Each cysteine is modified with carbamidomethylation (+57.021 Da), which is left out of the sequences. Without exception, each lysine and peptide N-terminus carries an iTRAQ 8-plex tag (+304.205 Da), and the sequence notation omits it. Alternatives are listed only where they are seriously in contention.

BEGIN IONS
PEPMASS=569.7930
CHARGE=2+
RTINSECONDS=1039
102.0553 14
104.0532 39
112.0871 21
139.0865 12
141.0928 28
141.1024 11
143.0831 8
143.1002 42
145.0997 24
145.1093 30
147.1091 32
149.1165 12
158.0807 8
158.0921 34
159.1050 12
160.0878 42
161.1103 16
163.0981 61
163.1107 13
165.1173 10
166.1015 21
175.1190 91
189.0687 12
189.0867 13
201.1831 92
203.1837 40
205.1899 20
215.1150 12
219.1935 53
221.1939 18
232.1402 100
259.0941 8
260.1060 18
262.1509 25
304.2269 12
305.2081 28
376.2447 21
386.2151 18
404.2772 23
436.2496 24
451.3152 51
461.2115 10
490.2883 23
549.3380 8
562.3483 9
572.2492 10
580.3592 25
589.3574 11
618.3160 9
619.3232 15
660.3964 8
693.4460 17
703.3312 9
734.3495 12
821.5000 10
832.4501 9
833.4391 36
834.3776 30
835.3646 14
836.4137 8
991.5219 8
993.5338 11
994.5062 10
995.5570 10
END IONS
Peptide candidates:
* MLENDGR, very likely, 95%
PTMs: only the fixed ones
Chemical formula: C39[13C]7H79N14[15N]O16S
Precursor error: -3.6 ppm
Backbone bonds with an ion: 5 of 6
Protein match: UDP-glucuronate decarboxylase (rfbB, B0JWF6)
Residues the ladder does not order: N4-D5
Labelled peaks: 102.0553 imm E, 104.0532 imm M, 112.0871 imm R-NH3, 158.0921 y1-NH3, 175.1190 y1, 215.1150 y2-NH3, 232.1402 y2, 436.2496 b1, 461.2115 y4, 549.3380 b2, 572.2492 y5-H2O, 703.3312 y6

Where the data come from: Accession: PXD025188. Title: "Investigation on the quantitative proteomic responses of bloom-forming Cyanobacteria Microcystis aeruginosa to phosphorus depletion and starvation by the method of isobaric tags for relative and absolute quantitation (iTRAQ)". Sampled organism(s): Microcystis aeruginosa. The sample: strain: FACHB-905; material: cells; medium: BG-11 with varied phosphorus; time: 7 days; mixed conditions: phosphorus 5.4 mg/L (2 replicates), 0.054 mg/L (3 replicates), 0 mg/L (3 replicates); fraction: SCX fraction 6. Proteolysis: trypsin. Instrument: Q Exactive HF; fragmentation: HCD.